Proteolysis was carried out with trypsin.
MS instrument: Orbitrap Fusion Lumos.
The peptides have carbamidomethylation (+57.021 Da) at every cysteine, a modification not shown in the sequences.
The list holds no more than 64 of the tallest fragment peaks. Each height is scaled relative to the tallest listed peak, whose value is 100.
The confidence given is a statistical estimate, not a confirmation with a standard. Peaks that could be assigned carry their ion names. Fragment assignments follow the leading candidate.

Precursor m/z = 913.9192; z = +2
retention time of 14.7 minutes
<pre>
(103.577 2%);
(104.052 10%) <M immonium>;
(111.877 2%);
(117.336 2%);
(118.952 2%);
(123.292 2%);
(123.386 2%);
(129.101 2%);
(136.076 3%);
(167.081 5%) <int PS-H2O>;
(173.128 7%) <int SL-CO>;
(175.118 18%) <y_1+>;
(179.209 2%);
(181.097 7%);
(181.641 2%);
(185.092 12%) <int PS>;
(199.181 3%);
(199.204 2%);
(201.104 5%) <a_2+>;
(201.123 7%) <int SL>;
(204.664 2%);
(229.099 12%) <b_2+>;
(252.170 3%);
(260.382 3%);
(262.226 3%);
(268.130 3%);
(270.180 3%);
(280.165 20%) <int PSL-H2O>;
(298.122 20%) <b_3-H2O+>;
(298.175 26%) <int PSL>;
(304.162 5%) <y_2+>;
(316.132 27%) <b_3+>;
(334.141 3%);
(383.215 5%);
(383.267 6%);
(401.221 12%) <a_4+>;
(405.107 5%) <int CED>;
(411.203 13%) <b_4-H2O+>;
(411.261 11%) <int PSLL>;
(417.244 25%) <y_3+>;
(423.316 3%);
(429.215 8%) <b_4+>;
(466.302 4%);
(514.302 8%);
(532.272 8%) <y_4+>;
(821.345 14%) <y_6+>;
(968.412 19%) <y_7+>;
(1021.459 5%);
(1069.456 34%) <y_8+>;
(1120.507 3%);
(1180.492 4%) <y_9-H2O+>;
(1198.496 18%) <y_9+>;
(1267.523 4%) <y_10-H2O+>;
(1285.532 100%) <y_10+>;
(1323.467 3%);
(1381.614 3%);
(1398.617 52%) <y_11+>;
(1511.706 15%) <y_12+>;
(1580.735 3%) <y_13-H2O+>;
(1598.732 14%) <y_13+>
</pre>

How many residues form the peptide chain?
It contains 15 residues.

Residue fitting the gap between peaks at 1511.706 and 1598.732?
With a residue mass of 87.032, serine (S) matches the gap of 87.026.

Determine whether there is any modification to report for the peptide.
No modification to report.

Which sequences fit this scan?
MPSLLSETFCEDLER (very strong, 99%)

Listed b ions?
b2, b3 and b4.